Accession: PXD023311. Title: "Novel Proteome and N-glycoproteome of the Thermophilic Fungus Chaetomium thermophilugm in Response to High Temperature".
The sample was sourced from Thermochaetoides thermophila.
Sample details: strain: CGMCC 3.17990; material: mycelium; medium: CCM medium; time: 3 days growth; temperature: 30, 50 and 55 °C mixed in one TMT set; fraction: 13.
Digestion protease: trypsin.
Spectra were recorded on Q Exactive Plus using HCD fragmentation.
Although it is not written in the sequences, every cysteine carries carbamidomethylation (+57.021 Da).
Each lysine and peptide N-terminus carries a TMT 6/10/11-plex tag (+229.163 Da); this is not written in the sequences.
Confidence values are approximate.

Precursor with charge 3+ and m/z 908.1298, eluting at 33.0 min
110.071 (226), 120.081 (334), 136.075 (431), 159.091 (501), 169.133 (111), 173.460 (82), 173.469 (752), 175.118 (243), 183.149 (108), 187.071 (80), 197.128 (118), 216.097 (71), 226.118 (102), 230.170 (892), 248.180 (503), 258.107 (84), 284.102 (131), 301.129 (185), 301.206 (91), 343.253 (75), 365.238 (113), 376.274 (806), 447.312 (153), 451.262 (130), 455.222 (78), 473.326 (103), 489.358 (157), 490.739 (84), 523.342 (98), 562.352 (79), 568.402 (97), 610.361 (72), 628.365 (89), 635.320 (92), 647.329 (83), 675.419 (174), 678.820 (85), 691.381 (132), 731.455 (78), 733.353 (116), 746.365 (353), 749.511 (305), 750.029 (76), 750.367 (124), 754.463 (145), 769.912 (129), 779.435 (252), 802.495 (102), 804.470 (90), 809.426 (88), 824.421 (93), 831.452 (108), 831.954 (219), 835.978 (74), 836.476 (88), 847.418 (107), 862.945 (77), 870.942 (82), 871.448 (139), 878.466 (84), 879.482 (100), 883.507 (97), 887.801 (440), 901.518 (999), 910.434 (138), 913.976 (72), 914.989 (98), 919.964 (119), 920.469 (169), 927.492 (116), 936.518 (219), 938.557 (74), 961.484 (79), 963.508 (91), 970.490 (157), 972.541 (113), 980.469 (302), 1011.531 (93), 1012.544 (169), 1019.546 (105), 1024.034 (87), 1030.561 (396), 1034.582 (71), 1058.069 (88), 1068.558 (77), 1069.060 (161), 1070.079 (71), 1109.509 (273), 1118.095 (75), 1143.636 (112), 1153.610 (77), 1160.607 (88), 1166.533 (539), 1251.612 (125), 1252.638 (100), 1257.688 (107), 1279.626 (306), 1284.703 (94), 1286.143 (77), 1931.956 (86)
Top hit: CINEYAEGIWNIEPLKGEE (very high)
Mods: only the fixed ones; Monoisotopic mass: 2721.3726 Da; Precursor mass error: -1.8 ppm; Protein's organism: Chaetomium thermophilum; Precursor neutral mass: 2721.368 Da; Order not fixed by the main ion series: C1-E4, Y5-A6, K16-E19
What each peak is: 691.381: y_4, 804.470: y_5, 901.518: y_6, 451.262: y_6^2, 1030.561: y_7, 1143.636: y_8, 1257.688: y_9, 746.365: b_4, 980.469: b_6, 1109.509: b_7, 1166.533: b_8, 1279.626: b_9, 883.507: y_6-18, 1012.544: y_7-18, 258.107: internal AEG, 568.402: internal PLK, 754.463: internal PLKGE, 136.075: imm Y, 159.091: imm W, 230.170: cleaved tag